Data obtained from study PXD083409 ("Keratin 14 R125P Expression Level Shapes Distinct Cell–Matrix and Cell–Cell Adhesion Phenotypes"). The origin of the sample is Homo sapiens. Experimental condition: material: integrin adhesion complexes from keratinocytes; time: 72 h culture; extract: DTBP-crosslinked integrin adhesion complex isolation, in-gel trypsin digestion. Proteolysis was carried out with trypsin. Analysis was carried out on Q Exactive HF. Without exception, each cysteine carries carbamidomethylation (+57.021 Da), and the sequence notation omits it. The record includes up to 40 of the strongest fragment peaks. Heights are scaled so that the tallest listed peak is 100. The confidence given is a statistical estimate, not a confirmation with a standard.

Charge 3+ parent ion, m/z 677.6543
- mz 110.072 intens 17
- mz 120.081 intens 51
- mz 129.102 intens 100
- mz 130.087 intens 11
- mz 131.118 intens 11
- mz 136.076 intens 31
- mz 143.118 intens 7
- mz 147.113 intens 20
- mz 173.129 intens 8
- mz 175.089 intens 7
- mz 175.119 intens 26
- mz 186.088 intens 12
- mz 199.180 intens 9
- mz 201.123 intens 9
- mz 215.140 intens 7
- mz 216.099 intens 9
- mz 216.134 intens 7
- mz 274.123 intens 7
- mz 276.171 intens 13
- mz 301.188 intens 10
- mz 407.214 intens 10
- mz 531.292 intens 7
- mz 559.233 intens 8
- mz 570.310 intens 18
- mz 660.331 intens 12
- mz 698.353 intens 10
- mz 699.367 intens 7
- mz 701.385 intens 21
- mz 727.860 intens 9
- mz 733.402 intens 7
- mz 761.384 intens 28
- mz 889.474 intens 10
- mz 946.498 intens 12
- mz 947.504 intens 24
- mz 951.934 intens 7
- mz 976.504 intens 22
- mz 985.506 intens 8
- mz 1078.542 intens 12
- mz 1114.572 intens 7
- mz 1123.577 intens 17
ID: KDAEDW[+15.9949]FFSKTEELNR (confidence 70%)
Precursor neutral mass: 2029.941 Da
Explained peaks:
* 120.08 = imm F
* 761.38 = y6
* 175.12 = y1
* 976.50 = y8
* 1123.58 = y9
* 660.33 = y5
* 889.47 = y7
* 727.86 = y11-H2O++
* 559.23 = b5
* 216.13 = a2
* 951.93 = y15++
* 531.29 = y4